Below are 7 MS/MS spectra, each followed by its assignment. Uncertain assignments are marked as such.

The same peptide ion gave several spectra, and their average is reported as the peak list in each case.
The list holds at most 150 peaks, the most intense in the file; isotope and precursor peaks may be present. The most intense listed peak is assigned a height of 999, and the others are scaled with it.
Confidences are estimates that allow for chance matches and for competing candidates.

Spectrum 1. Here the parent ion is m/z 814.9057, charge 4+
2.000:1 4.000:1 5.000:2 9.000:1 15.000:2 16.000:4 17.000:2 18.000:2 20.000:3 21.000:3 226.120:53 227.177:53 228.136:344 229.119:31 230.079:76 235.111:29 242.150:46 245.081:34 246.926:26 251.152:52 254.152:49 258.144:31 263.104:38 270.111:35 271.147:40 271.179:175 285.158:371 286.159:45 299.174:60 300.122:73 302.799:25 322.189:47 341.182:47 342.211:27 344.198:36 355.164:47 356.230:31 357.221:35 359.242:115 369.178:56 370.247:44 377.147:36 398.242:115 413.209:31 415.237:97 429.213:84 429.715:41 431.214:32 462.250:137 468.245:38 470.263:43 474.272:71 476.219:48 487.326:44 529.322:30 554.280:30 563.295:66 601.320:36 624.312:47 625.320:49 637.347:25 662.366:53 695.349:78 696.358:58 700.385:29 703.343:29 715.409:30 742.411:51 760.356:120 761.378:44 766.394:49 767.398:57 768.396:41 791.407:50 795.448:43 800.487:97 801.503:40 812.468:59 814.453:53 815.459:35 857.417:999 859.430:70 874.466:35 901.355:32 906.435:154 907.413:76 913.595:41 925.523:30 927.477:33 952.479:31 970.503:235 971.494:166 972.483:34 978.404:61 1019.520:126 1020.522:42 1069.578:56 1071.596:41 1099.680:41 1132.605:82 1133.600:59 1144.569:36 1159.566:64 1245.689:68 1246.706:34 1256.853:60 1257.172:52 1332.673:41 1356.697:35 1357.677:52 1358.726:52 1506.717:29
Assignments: 228.14: b2+, 230.08: internal ND, 235.11: internal DF-CO, 263.10: internal DF, 270.11: internal PDG, 271.18: y2-NH3+, 285.16: b3+, 286.16: b3+ 13C, 300.12: internal SDP, 342.21: y3-NH3+, 344.20: internal PVF, 359.24: y3+, 369.18: internal PDGV, 370.25: a4+, 398.24: b4+, 415.24: internal PVFA, 429.21: y8++, 429.72: y8++ 13C, 474.27: y4+, 703.34: y6+, 760.36: y7+, 795.45: b8-NH3+, 812.47: b8+, 857.42: y8+, 970.50: y9+, 971.49: y9+ 13C, 972.48: y9+ 13C2, 1069.58: y10+
Peptide matches:
#1 NLGIPVFAIVDTN[+0.9840]SDPDGVDFVIPGNDDAIR (confidence 90%)

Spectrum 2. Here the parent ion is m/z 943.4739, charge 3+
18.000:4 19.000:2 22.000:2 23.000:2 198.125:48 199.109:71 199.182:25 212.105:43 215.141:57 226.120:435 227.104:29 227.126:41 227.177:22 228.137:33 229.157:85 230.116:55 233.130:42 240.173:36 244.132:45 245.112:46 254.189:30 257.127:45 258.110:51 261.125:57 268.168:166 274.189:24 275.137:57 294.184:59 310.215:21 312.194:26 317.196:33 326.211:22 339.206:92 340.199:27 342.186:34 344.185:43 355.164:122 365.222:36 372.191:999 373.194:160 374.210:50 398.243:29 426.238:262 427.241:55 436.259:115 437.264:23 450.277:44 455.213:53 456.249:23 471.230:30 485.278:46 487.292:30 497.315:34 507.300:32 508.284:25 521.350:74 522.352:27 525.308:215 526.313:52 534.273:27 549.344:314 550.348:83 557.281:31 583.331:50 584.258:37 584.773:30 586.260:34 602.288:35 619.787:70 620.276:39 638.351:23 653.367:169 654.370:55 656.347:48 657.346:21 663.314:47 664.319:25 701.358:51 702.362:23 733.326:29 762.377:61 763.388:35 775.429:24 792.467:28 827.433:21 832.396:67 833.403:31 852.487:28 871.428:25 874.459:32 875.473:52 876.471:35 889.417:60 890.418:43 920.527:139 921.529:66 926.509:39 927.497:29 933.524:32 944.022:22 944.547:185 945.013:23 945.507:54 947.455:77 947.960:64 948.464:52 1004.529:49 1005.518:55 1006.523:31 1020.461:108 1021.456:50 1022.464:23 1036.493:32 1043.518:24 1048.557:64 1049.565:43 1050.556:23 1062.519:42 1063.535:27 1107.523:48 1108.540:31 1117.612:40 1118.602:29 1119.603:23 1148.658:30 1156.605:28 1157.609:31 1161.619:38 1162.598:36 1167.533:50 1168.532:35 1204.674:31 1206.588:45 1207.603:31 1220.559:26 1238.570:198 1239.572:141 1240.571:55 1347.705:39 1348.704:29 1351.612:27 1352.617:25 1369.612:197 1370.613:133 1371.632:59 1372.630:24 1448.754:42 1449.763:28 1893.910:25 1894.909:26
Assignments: 257.13: y2-H2O+, 258.11: y2-NH3+, 268.17: internal VPA, 275.14: y2+, 339.21: internal IPQ, 342.19: b3+, 355.16: y3-NH3+, 372.19: y3+, 373.19: y3+ 13C, 455.21: internal PLED, 471.23: b4+, 485.28: y4+, 507.30: internal PAIPQ, 586.26: b5+, 602.29: internal PLEDF, 653.37: y6+, 654.37: y6+ 13C, 701.36: internal PLEDFV, 702.36: internal PLEDFV 13C, 733.33: b6+, 832.40: b7+, 833.40: b7+ 13C, 889.42: b8+, 890.42: b8+ 13C, 1020.46: b9+, 1021.46: b9+ 13C, 1022.46: b9+ 13C2, 1167.53: b10+, 1168.53: b10+ 13C, 1220.56: b11-H2O+, 1238.57: b11+, 1239.57: b11+ 13C, 1240.57: b11+ 13C2
Peptide matches:
#1 MPLEDFVGMFAM[+15.9949]PALN[+0.9840]VPVVPAIPQQ (confidence 90%)
#2 MPLEDFVGMFAMPALN[+0.9840]VP[+15.9949]VVPAIPQQ (confidence 5%)
The doubt is over which residue is modified.

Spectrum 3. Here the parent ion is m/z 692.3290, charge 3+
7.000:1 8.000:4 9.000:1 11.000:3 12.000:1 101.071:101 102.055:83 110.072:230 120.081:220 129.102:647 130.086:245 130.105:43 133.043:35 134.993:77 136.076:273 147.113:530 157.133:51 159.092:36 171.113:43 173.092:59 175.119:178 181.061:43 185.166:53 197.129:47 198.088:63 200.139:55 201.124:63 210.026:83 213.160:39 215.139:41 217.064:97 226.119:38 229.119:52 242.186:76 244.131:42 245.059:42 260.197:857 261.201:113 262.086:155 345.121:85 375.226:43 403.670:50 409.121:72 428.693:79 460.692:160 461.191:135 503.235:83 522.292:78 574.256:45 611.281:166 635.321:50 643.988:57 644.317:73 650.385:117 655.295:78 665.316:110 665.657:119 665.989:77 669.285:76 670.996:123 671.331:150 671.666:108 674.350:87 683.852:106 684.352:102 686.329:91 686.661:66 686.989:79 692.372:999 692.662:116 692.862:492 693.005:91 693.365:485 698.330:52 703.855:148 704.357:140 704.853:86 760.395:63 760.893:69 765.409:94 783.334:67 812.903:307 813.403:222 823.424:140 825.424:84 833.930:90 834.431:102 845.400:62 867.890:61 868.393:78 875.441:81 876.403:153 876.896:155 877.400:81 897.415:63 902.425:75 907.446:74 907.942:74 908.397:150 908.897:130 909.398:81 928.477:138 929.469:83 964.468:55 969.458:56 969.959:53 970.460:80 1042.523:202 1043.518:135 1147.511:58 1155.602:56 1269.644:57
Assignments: 110.07: immonium H, 120.08: immonium F, 129.10: y1-H2O+, 130.09: y1-NH3+, 130.11: y1-H2O+ 13C, 136.08: immonium Y, 147.11: y1+, 198.09: b2-CH4SO+, 201.12: internal DI-CO, 229.12: internal DI, 242.19: y2-H2O+, 244.13: internal DK, 245.06: b2-NH3+, 260.20: y2+, 261.20: y2+ 13C, 262.09: b2+, 345.12: b3-CH4SO+, 375.23: y3+, 403.67: b6++, 409.12: b3+, 460.69: b7++, 461.19: b7++ 13C, 522.29: y4+, 574.26: b9++, 635.32: y10++, 650.39: y5+, 671.00: precursor-CH4SO+++, 671.33: precursor-CH4SO+++ 13C, 671.67: precursor-CH4SO+++ 13C2, 686.33: precursor-H2O+++, 686.66: precursor-H2O+++ 13C, 686.99: precursor-H2O+++ 13C2, 703.86: y11++, 704.36: y11++ 13C, 704.85: y11++ 13C2, 760.40: y12++, 760.89: y12++ 13C, 765.41: y6+, 825.42: y13-NH3++, 833.93: y13++, 834.43: y13++ 13C, 875.44: y14-CH4SO++, 907.45: y14++, 907.94: y14++ 13C, 908.40: b14++, 908.90: b14++ 13C, 909.40: b14++ 13C2, 928.48: y7+, 929.47: y7+ 13C, 964.47: y15++, 969.46: b8-CH4SO+, 1042.52: y8+, 1043.52: y8+ 13C, 1147.51: b9+, 1155.60: y9+, 1269.64: y10+
Peptide matches:
#1 M[+15.9949]NM[+15.9949]FLHNINYDKFDIK (confidence 99%)

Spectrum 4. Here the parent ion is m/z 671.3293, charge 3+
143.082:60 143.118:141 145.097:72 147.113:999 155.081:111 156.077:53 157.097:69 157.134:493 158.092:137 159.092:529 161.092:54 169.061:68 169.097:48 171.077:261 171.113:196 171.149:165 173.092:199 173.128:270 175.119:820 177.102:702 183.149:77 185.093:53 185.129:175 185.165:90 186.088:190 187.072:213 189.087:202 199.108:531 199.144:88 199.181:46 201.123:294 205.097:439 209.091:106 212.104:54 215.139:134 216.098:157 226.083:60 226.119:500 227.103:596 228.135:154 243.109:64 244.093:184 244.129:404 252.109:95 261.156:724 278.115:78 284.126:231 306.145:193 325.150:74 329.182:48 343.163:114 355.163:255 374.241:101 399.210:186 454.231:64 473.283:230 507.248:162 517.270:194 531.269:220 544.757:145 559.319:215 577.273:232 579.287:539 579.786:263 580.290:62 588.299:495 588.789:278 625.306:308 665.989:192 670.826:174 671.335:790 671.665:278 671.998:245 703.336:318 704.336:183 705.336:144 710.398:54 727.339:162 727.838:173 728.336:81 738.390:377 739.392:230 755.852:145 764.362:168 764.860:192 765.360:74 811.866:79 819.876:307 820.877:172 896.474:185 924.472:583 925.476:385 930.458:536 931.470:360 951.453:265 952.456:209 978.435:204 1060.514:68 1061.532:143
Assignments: 147.11: y1+, 159.09: immonium W, 226.08: b2-NH3+, 243.11: b2+, 244.13: y2-NH3+, 261.16: y2+, 374.24: y3+, 399.21: b3+, 454.23: b7-NH3++, 531.27: b8++, 544.76: y9++, 559.32: y5+, 579.29: b9-H2O++, 579.79: b9-H2O++ 13C, 580.29: b9-H2O++ 13C2, 625.31: b5+, 671.34: precursor+++, 671.67: precursor+++ 13C, 672.00: precursor+++ 13C2, 710.40: a6+, 727.34: b11++, 727.84: b11++ 13C, 728.34: b11++ 13C2, 738.39: b6+, 739.39: b6+ 13C, 755.85: b12++, 819.88: b13++, 896.47: a7+, 924.47: b7+, 925.48: b7+ 13C, 951.45: y8+, 952.46: y8+ 13C, 1061.53: b8+
Peptide matches:
#1 NQRPELWHNYN[+0.9840]GQINK (confidence 90%)
#2 NQRPELWHN[+0.9840]YNGQINK (confidence 10%)
The doubt is over which residue is modified.

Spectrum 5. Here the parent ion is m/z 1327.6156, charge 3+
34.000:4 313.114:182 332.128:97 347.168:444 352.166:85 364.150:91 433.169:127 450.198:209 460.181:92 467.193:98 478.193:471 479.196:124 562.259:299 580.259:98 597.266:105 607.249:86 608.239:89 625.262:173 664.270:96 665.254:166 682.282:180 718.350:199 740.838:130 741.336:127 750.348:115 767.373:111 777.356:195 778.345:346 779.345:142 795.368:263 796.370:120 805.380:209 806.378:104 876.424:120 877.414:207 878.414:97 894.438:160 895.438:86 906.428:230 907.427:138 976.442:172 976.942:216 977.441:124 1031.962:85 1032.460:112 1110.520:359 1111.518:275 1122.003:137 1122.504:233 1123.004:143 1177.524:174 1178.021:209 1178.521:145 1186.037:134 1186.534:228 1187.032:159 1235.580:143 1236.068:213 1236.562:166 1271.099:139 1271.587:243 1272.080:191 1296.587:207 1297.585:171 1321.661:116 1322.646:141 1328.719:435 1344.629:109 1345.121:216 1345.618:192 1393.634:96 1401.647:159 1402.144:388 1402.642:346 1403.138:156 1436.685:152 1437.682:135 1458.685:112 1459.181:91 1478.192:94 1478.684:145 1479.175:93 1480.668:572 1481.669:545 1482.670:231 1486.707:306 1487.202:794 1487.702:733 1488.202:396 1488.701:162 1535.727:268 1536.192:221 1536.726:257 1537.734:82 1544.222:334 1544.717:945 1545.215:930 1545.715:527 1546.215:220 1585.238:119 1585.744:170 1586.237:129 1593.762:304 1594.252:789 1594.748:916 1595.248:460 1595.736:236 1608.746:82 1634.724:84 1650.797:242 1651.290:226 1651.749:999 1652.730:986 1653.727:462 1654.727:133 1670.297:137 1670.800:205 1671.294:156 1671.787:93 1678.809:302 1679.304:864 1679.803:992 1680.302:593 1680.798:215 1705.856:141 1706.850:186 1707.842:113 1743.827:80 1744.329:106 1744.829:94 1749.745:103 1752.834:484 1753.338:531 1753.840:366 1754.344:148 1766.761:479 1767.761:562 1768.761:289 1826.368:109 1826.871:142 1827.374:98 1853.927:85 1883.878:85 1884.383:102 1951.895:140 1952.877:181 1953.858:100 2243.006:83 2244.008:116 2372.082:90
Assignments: 313.11: b3-H2O+, 347.17: y3+, 352.17: internal FFG, 364.15: internal TDF, 450.20: a4+, 460.18: b4-H2O+, 467.19: internal DFFG, 478.19: b4+, 479.20: b4+ 13C, 562.26: y5+, 597.27: a5+, 607.25: b5-H2O+, 608.24: b5-NH3+, 625.26: b5+, 664.27: b6-H2O+, 665.25: b6-NH3+, 682.28: b6+, 718.35: y7+, 740.84: y15++, 741.34: y15++ 13C, 767.37: a7+, 777.36: b7-H2O+, 778.35: b7-NH3+, 779.35: b7-NH3+ 13C, 795.37: b7+, 796.37: b7+ 13C, 805.38: y8+, 806.38: y8+ 13C, 876.42: b8-H2O+, 877.41: b8-NH3+, 878.41: b8-NH3+ 13C, 894.44: b8+, 895.44: b8+ 13C, 906.43: y9+, 907.43: y9+ 13C, 976.44: y20++, 976.94: y20++ 13C, 977.44: y20++ 13C2, 1031.96: y21-NH3++, 1032.46: y21-NH3++ 13C, 1110.52: y11+, 1111.52: y11+ 13C, 1122.00: y22++, 1122.50: y22++ 13C, 1123.00: y22++ 13C2, 1177.52: y23-NH3++, 1178.02: y23-NH3++ 13C, 1178.52: y23-NH3++ 13C2, 1186.04: y23++, 1186.53: y23++ 13C, 1187.03: y23++ 13C2, 1235.58: y24++, 1236.07: y24++ 13C, 1236.56: y24++ 13C2, 1271.10: y25++, 1271.59: y25++ 13C, 1272.08: y25++ 13C2, 1296.59: y13+, 1297.59: y13+ 13C, 1344.63: y26++, 1345.12: y26++ 13C, 1345.62: y26++ 13C2, 1401.65: y27++, 1402.14: y27++ 13C, 1402.64: y27++ 13C2, 1403.14: y27++ 13C3, 1478.19: y29-NH3++, 1478.68: y29-NH3++ 13C, 1479.18: y29-NH3++ 13C2, 1480.67: y15+, 1481.67: y15+ 13C, 1482.67: y15+ 13C2, 1486.71: y29++, 1487.20: y29++ 13C, 1487.70: y29++ 13C2, 1488.20: y29++ 13C3, 1544.22: y30++, 1544.72: y30++ 13C, 1545.22: y30++ 13C2, 1545.72: y30++ 13C3, 1585.24: y31-NH3++, 1585.74: y31-NH3++ 13C, 1586.24: y31-NH3++ 13C2, 1593.76: y31++, 1594.25: y31++ 13C, 1594.75: y31++ 13C2, 1595.25: y31++ 13C3, 1634.72: y17-NH3+, 1651.75: y17+, 1652.73: y17+ 13C, 1653.73: y17+ 13C2, 1654.73: y17+ 13C3, 1670.30: y33-NH3++, 1670.80: y33-NH3++ 13C, 1671.29: y33-NH3++ 13C2, 1671.79: y33-NH3++ 13C3, 1678.81: y33++, 1679.30: y33++ 13C, 1679.80: y33++ 13C2, 1680.30: y33++ 13C3, 1743.83: y34-NH3++, 1744.33: y34-NH3++ 13C, 1744.83: y34-NH3++ 13C2, 1749.75: y18-NH3+, 1766.76: y18+, 1767.76: y18+ 13C, 1768.76: y18+ 13C2, 1883.88: b17-H2O+, 1951.90: y20+, 1952.88: y20+ 13C, 1953.86: y20+ 13C2, 2243.01: y22+, 2244.01: y22+ 13C
Peptide matches:
#1 NTDFFGLVDGLNFAVQYQGKN[+0.9840]GNPSGEGFTSGVTNN[+0.9840]GR (confidence 65%)
#2 NTDFFGLVDGLNFAVQYQGKNGN[+0.9840]PSGEGFTSGVTNN[+0.9840]GR (confidence 25%)
The doubt is over which residue is modified.

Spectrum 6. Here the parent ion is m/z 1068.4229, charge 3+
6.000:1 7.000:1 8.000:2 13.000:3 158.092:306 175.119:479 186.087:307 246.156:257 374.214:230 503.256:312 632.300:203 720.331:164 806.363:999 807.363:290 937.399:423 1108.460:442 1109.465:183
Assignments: 158.09: a2+, 175.12: y1+, 186.09: b2+, 246.16: y2+, 374.21: y3+, 503.26: y4+, 632.30: y5+, 806.36: y7+, 807.36: y7+ 13C, 937.40: y8+, 1108.46: y10+, 1109.47: y10+ 13C
Peptide matches:
#1 NASNDGSEGM[+15.9949]LGAGTGMDANGGN[+0.9840]GNMSSEEQAR (confidence 35%)
#2 NASNDGSEGMLGAGTGM[+15.9949]DAN[+0.9840]GGNGNMSSEEQAR (confidence 20%)
#3 NASNDGSEGM[+15.9949]LGAGTGMDAN[+0.9840]GGNGNMSSEEQAR (confidence 20%)
#4 NASN[+0.9840]DGSEGM[+15.9949]LGAGTGMDANGGNGNMSSEEQAR (confidence 5%)
The doubt is over which residue is modified.

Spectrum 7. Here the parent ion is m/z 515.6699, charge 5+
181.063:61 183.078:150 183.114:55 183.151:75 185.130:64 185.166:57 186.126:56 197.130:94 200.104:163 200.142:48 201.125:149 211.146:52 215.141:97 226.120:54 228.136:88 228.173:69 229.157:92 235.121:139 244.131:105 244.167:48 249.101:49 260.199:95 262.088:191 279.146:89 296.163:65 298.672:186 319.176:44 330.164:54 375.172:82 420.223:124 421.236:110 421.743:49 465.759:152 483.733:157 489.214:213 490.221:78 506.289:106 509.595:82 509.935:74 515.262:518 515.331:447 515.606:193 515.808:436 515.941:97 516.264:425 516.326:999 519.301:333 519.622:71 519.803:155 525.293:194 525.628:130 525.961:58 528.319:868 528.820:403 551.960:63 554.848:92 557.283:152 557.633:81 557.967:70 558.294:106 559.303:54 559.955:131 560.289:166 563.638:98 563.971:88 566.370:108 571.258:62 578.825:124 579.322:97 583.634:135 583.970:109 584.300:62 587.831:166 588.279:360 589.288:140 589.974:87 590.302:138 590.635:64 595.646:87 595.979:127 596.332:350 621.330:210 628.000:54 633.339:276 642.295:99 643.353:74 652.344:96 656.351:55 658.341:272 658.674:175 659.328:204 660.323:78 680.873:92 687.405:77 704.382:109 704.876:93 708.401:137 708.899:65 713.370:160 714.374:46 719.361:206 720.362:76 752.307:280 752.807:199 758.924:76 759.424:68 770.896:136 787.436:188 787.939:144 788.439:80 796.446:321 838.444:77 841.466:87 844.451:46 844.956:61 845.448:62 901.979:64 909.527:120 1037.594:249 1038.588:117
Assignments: 262.09: b2+, 279.15: y5++, 319.18: y3+, 375.17: b3+, 420.22: y4+, 421.24: y8++, 421.74: y8++ 13C, 489.21: b4+, 490.22: b4+ 13C, 506.29: y14+++, 519.30: y10++, 519.80: y10++ 13C, 525.29: y15+++, 525.63: y15+++ 13C, 525.96: y15+++ 13C2, 557.28: y5+, 558.29: y5+ 13C, 559.30: y5+ 13C2, 560.29: a5+, 563.64: y16+++, 563.97: y16+++ 13C, 571.26: b5-NH3+, 578.83: y11-H2O++, 579.32: y11-H2O++ 13C, 587.83: y11++, 588.28: b5+, 589.29: b5+ 13C, 621.33: b17+++, 642.30: b6-NH3+, 643.35: y12-NH3++, 656.35: y6+, 659.33: b6+, 660.32: b6+ 13C, 708.40: y13++, 708.90: y13++ 13C, 713.37: y7+, 714.37: y7+ 13C, 758.92: y14++, 759.42: y14++ 13C, 787.44: y15++, 787.94: y15++ 13C, 788.44: y15++ 13C2, 841.47: y8+, 844.96: y16++, 845.45: y16++ 13C, 901.98: y17++, 1037.59: y10+, 1038.59: y10+ 13C
Peptide matches:
#1 NM[+15.9949]INVALNN[+0.9840]GTLQHPVKGVHTGSR (confidence 85%)
#2 NM[+15.9949]INVALN[+0.9840]NGTLQHPVKGVHTGSR (confidence 15%)
The doubt is over which residue is modified.

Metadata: Species of origin: Escherichia coli. Fragment ions were generated by HCD.